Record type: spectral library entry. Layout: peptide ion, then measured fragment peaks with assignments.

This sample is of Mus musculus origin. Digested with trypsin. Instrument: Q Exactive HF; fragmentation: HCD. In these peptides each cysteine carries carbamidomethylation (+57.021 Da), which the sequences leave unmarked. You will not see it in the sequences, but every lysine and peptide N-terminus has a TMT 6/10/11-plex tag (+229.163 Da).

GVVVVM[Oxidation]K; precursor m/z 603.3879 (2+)
120.081 <99>
136.076 <42>
171.149 <48>
173.150 <47>
175.119 <51>
175.156 <21>
176.160 <41>
186.153 <47>
188.160 <118>
199.144 <58>
230.163 <20>
230.170 <1000> intact tag
230.176 <51>
232.141 <18>
248.181 <191>
256.165 <21>
259.196 <66> a1
273.212 <156>
287.191 <321> b1
287.228 <37>
288.203 <20>
292.194 <61>
301.207 <78>
301.243 <163>
301.421 <87>
301.432 <73>
303.215 <19>
320.225 <51>
327.203 <36>
330.213 <19>
358.265 <483> a2
372.281 <56>
376.275 <270> y1
386.259 <670> b2
400.276 <139>
402.255 <21>
426.271 <20>
457.333 <216> a3
459.313 <447> y2-CH4SO
468.267 <38>
485.328 <830> b3
501.322 <36>
523.312 <20> y2
547.344 <106>
556.402 <226> a4
558.382 <371> y3-CH4SO
567.337 <57>
571.389 <533> precursor-CH4SO^2
584.366 <22>
584.397 <841> b4
622.380 <37> y3
655.470 <397> a5
657.450 <270> y4-CH4SO
683.465 <363> b5
727.726 <31>
756.519 <167> y5-CH4SO
766.502 <83> b6-CH4SO
827.517 <51>
855.586 <36> y6-CH4SO
912.608 <74>
983.646 <183>
984.644 <239>
986.655 <162>
987.653 <171>
Confidence: 99%

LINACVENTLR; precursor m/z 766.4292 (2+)
120.081 <60>
147.361 <35>
151.936 <38>
158.093 <90> y1-NH3
169.097 <46>
175.119 <302> y1
183.000 <38>
186.153 <59>
188.160 <52>
200.711 <32>
201.162 <37>
203.318 <37>
210.026 <41>
211.412 <36>
225.212 <35>
225.695 <39>
230.171 <1000> intact tag
230.177 <100>
240.605 <38>
241.713 <44>
248.181 <179>
272.171 <43>
288.203 <56> y2
301.426 <590>
312.642 <41>
315.260 <165> a1
323.910 <173>
343.255 <239> b1
350.195 <51>
353.157 <40>
363.830 <59>
400.464 <39>
409.950 <43>
418.788 <53>
456.338 <61> b2
471.975 <38>
486.267 <37> y4-NH3
497.763 <43>
503.294 <93> y4
530.742 <90>
532.739 <187>
532.923 <41>
547.353 <41>
550.748 <172>
556.395 <46>
570.381 <71> b3
575.744 <42>
582.423 <38>
725.807 <86>
725.841 <67>
801.450 <50> b5
881.672 <39>
900.519 <42> b6
927.590 <43>
1189.594 <55> y10
1256.218 <42>
1309.574 <43>
1374.712 <195>
1376.725 <54>
1377.726 <79>
Confidence: 99%

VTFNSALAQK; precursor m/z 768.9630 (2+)
120.081 <17> immonium F
155.126 <14>
173.150 <74>
175.119 <26>
175.156 <23>
176.160 <28>
186.153 <28>
188.160 <71>
221.129 <16> internal TF-CO
230.160 <17>
230.170 <1000> intact tag
230.176 <86>
248.180 <139>
249.123 <21> internal TF
262.119 <16> internal FN
273.119 <15> internal NSA
301.243 <276> a1
301.428 <143>
313.244 <17>
321.973 <14>
323.908 <28>
329.237 <210> b1
330.269 <18>
334.453 <14>
350.214 <14>
376.275 <261> y1
377.593 <13>
386.258 <83>
402.291 <20> a2
420.890 <14>
430.286 <173> b2
430.815 <19>
448.687 <13>
465.622 <13>
487.309 <14> y2-NH3
503.225 <16>
504.334 <144> y2
549.358 <14> a3
575.371 <155> y3
577.354 <56> b3
586.413 <21>
688.456 <91> y4
691.396 <111> b4
706.397 <19>
725.552 <22>
725.583 <16>
750.435 <65> a5
759.492 <44> y5
760.419 <16> b5-H2O
778.429 <126> b5
821.475 <34> a6
846.525 <23> y6
849.467 <163> b6
960.567 <26> y7
962.550 <103> b7
1033.586 <53> b8
1093.199 <13>
1162.643 <14>
1208.682 <58> y9
1378.787 <21>
1379.784 <59>
1381.788 <17>
1382.795 <24>
1446.063 <14>
Confidence: 99%

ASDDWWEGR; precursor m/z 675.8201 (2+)
120.081 <30>
132.081 <43>
134.993 <42>
136.076 <52>
158.092 <266> y1-NH3
159.076 <31>
159.091 <831> immonium W
172.108 <88>
173.092 <29>
173.149 <40>
175.119 <329> y1
186.153 <104>
187.087 <30>
188.160 <103>
198.087 <81>
214.097 <30>
215.114 <130> y2-NH3
221.104 <31>
229.167 <36>
230.170 <1000> intact tag
230.176 <63>
232.140 <556> y2
248.181 <325>
248.187 <60>
267.109 <31>
272.171 <28>
273.212 <110> a1
274.119 <33> internal DW-CO
301.207 <146> b1
301.428 <436>
302.113 <30> internal DW
316.129 <42> internal WE
325.187 <39>
336.166 <39>
345.171 <40> internal WW-CO
358.228 <30>
373.165 <42> internal WW
376.276 <175>
382.167 <30>
463.308 <91>
471.312 <31>
503.266 <265> b3
526.764 <34>
546.311 <31>
547.261 <43> y4
577.350 <88>
586.340 <200>
618.293 <882> b4
657.378 <84>
729.554 <110>
729.597 <46>
733.341 <605> y5
776.377 <127> a5
786.420 <243>
804.372 <229> b5
848.370 <175> y6
887.468 <125>
915.463 <316>
990.445 <34> b6
1178.484 <33>
1192.500 <49>
1193.496 <54>
1196.504 <49>
1367.547 <29>
Confidence: 99%

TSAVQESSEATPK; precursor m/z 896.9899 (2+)
173.150 <55>
175.156 <18>
176.160 <82>
186.153 <19>
188.160 <90>
199.071 <23> internal ES-H2O
217.082 <14> internal ES
228.134 <21> internal VQ
229.167 <15>
230.170 <657> intact tag
230.177 <76>
241.082 <17>
248.181 <110>
258.108 <56> internal QE
287.192 <51>
288.119 <14> internal SEA
301.421 <57>
301.432 <39>
303.222 <93> a1
304.114 <16> internal ESS
315.202 <48>
317.203 <17>
318.213 <17>
331.217 <186> b1
376.275 <169> y1
386.202 <15> internal SAVQ
390.255 <69> a2
418.249 <228> b2
461.292 <167> a3
467.183 <14>
471.277 <39> b3-H2O
473.328 <1000> y2
489.287 <425> b3
556.364 <16> y3-H2O
560.360 <95> a4
574.376 <131> y3
588.356 <334> b4
605.382 <39>
627.403 <15> y4-H2O
645.412 <91> y4
688.420 <40> a5
716.414 <213> b5
724.234 <17>
774.455 <22> y5
817.462 <70> a6
845.457 <206> b6
861.488 <22> y6
904.494 <16> a7
932.490 <94> b7
948.520 <76> y7
1001.509 <42> b8-H2O
1019.521 <60> b8
1077.562 <36> y8
1148.562 <122> b9
1191.607 <17> a10
1205.619 <18> y9
1219.604 <90> b10
1276.622 <19>
1292.654 <22> a11
1303.636 <15>
1320.645 <51> b11
1634.844 <21>
1635.847 <31>
1638.849 <14>
Confidence: 99%